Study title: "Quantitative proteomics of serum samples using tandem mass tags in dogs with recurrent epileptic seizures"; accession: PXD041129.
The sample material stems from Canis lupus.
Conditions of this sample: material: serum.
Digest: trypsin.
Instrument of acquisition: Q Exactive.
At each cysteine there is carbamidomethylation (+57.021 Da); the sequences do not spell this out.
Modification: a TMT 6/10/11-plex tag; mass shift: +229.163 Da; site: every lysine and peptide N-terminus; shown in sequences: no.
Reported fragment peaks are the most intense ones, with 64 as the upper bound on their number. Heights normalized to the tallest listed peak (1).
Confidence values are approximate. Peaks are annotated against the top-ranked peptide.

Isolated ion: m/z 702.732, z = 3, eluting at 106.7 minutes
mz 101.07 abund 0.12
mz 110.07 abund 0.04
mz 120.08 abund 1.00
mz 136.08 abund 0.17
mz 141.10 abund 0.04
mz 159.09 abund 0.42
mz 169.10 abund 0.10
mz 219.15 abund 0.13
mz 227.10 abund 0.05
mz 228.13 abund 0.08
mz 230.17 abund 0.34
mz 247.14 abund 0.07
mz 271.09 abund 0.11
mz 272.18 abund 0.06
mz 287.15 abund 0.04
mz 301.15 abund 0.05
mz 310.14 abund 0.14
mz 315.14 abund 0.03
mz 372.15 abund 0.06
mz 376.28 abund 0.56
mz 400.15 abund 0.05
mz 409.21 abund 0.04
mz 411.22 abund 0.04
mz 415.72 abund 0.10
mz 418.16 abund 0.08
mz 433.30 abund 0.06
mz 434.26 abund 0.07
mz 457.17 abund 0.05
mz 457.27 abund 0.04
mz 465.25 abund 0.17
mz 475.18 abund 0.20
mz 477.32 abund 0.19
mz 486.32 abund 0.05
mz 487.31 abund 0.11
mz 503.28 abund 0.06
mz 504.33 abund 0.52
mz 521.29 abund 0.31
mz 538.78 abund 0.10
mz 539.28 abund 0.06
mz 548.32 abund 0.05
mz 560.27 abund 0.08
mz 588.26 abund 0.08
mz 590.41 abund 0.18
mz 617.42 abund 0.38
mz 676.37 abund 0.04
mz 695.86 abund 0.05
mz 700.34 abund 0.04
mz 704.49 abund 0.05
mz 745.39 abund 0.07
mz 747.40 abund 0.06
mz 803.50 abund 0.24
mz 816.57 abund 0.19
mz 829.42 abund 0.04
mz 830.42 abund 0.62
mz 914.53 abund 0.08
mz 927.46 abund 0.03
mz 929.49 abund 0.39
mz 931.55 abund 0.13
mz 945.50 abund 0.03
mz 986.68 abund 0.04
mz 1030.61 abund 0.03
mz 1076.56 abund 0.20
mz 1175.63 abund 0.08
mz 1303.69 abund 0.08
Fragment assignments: y1 +K at 376.28, y2 +Q at 504.33, y3 +L at 617.42, y4 +W at 803.50, y5 +Q at 931.55, b2 +GF at 434.26, b3 +S at 521.29, b6 +PPD at 830.42, b7 +V at 929.49, b8 +F at 1076.56, b9 +V at 1175.63, b10 +Q at 1303.69, y2-H2O at 486.32, y2-NH3 at 487.31, y5-NH3 at 914.53, internal VF-CO at 219.15, internal VQ at 228.13, internal VF at 247.14, internal QW-CO at 287.15, internal PPD at 310.14, internal QW at 315.14, internal PPDV at 409.21, immonium Q at 101.07, immonium F at 120.08, immonium W at 159.09, tag ion at 230.17
Match: GFSPPDVFVQWLQK (high, 99%)
Modified residues: only the fixed ones
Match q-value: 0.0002
Order not shown by the fragments: G1-F2, P4-D6